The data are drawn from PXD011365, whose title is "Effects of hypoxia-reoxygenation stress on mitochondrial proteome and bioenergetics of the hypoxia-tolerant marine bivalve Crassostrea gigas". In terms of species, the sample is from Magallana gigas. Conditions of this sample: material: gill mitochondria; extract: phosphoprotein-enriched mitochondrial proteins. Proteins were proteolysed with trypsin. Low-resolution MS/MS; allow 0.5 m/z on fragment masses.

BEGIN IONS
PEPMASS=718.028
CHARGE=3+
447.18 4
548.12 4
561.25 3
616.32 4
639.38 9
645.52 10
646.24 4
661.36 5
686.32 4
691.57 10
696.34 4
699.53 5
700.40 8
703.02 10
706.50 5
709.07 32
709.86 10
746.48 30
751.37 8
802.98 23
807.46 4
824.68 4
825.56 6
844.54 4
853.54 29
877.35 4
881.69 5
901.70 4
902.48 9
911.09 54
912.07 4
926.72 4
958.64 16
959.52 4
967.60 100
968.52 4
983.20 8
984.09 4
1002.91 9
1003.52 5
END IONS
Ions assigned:
m/z 877.35: y7
m/z 703.02: y12²⁺
m/z 746.48: y13²⁺
m/z 802.98: y14²⁺
m/z 853.54: y15²⁺
m/z 911.09: y16²⁺
m/z 967.60: y17²⁺
m/z 1002.91: y18²⁺
m/z 447.18: b4
m/z 661.36: b6
m/z 696.34: y6-H2O
m/z 958.64: y17-H2O²⁺
What it could be:
#1 FALDTLSNGLNEYPLYHGK | 99%
Explained intensity: 61%
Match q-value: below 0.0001
Source protein: BtpA family membrane complex biogenesis protein (A0A8W8JV69)
Protein positions: 189-207
Measured neutral mass: 2151.062 Da